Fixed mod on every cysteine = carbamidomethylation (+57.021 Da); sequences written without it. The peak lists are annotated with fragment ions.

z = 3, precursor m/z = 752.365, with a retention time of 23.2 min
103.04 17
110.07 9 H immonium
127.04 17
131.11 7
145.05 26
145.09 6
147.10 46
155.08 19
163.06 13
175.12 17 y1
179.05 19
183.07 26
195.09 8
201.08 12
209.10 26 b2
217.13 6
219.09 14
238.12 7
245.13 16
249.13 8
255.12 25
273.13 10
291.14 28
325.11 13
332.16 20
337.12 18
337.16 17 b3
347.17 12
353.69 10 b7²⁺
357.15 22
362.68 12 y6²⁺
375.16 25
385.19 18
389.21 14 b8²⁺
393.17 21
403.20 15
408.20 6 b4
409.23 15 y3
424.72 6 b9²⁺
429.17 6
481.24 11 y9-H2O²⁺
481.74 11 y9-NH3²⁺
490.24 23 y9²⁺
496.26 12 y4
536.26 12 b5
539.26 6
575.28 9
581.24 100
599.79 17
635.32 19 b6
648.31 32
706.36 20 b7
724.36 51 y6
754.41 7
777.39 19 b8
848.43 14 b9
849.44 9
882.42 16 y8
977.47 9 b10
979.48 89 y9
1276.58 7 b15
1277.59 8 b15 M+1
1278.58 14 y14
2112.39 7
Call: AHQAQVAAAEGGGGAPGTPMSPHR
Match confidence: firm, 99%
Also possible: nothing close
PTMs: none
Calculated monoisotopic mass: 2254.0661 Da
Cleavages seen: 15 of 23
Organism: Chlamydomonas reinhardtii
Observed mass: 2254.073 Da
Stretches of unproven order: A1-H2, G11-A15, G17-T18, P19-M20, P22-H23

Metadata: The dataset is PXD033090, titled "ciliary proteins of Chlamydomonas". Sampled organism(s): Chlamydomonas reinhardtii. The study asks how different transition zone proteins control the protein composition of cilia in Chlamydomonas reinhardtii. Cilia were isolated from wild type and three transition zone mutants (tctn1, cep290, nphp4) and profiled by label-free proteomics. Cilia isolated by pH shock deciliation and sucrose gradient; RIPA lysis, acetone precipitation, reduction/alkylation, trypsin digestion in SDC; nano-LC C18 (EASY-nLC1200) on Q Exactive HF-X, DDA top 20 HCD; label-free quantification. Sample conditions: strain: 21gr (CC-1690, mt+); genotype: wild type; material: cilia. Cleavage enzyme: trypsin. The spectra were recorded with HCD fragmentation.